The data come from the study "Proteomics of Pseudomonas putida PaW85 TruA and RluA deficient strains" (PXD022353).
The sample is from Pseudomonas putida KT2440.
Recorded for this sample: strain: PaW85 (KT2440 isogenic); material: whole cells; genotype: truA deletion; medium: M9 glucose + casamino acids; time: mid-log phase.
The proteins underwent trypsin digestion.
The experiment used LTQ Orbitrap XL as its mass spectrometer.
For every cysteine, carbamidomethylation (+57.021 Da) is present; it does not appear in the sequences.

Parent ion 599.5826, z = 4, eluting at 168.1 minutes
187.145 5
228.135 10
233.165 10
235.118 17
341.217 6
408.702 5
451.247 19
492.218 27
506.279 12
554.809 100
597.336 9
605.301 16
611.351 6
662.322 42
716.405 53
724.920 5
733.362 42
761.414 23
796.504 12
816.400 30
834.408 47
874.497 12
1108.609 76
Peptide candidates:
1. RGDYLGATIQVIPHITDEIKR 99%
Modifications: none
Molecular formula: C106H175N31O32
Monoisotopic mass: 2394.3019 Da
Precursor error: -0.3 ppm
Intensity explained: 91%
Bond coverage: 11 of 20
Protein: CTP synthase (pyrG, Q88MG1)
Protein positions: 104-124
Taxon: Pseudomonas putida
Observed mass: 2394.301 Da
Identified fragments:
int QV	228.14
int PH	235.12
int IQV	341.22
b8-H2O²⁺	408.70
b4	492.22
y8²⁺	506.28
y9²⁺	554.81
b5	605.30
y10²⁺	611.35
b6	662.32
y12-NH3²⁺	716.41
y12²⁺	724.92
b7	733.36
y6	761.41
b8-H2O	816.40
b8	834.41
y7	874.50
y9	1108.61